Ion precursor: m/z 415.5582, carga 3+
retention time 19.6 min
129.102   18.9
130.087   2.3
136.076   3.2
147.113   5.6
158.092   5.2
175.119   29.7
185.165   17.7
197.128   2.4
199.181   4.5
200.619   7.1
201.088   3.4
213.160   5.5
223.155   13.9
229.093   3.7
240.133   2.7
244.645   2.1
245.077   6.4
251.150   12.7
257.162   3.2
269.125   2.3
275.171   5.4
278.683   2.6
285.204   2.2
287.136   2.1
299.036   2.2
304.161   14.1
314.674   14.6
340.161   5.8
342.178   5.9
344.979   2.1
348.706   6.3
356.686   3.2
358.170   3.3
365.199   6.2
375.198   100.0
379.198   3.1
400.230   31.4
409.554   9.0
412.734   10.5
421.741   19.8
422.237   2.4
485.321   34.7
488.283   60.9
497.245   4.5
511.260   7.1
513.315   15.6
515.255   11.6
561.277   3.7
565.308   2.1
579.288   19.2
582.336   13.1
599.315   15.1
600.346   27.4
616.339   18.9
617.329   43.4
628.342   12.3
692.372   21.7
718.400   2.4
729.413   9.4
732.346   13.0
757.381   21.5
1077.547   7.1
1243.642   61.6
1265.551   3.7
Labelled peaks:
175.119 → y(1) +R
304.161 → y(2) +E
375.198 → y(3) +A
488.283 → y(4) +L
244.645 → y(4)^2
617.329 → y(5) +E
732.346 → y(6) +D
285.204 → b(2) +RK
400.230 → b(3) +D
200.619 → b(3)^2
513.315 → b(4) +I
257.162 → b(4)^2
628.342 → b(5) +D
314.674 → b(5)^2
757.381 → b(6) +E
379.198 → b(6)^2
158.092 → y(1)-NH3
287.136 → y(2)-NH3
358.170 → y(3)-NH3
599.315 → y(5)-H2O
485.321 → a(4)
600.346 → a(5)
409.554 → precursor-H2O^3
201.088 → internal-AE
245.077 → internal-DE
ID: RKDIDELAER
Estimated confidence: 0.99
Competing matches: nothing close
Calculated monoisotopic mass: 1243.6521 Da
Error: +0.6 ppm
Bond coverage: 8 of 9
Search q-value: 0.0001
Neutral mass: 1243.653 Da
Stretches of unproven order: R1-K2

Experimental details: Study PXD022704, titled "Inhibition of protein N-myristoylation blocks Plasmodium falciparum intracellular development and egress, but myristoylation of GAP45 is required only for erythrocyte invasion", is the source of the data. Sample organism: Plasmodium falciparum 3D7. For digestion, trypsin was used. Acquired on Q Exactive.